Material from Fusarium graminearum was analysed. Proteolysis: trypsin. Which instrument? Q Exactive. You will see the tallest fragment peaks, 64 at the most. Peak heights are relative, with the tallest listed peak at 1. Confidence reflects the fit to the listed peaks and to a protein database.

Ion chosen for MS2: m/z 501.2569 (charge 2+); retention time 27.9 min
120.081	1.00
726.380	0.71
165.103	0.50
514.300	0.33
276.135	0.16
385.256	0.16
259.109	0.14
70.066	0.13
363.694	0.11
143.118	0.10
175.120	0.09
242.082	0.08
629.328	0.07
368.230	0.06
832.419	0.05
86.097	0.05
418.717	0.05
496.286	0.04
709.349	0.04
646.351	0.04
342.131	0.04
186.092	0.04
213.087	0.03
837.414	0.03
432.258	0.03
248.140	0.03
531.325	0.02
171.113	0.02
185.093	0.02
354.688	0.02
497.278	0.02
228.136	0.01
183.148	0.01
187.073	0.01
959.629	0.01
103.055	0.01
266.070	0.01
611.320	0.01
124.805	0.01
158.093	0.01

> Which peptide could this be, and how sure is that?
FQPDEPIR (confident, 99%)

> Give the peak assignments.
70.066 imm. P, 86.097 imm. L/I, 120.081 imm. F, 158.093 y1-17, 175.120 y1, 185.093 internal-PD-28, 213.087 internal-PD, 248.140 a2, 259.109 b2-17, 276.135 b2, 342.131 internal-PDE, 354.688 y6-18^2, 363.694 y6^2, 368.230 y3-17, 385.256 y3, 418.717 y7-18^2, 496.286 y4-18, 497.278 y4-17, 514.300 y4, 611.320 y5-18, 629.328 y5, 709.349 y6-17, 726.380 y6, 837.414 y7-17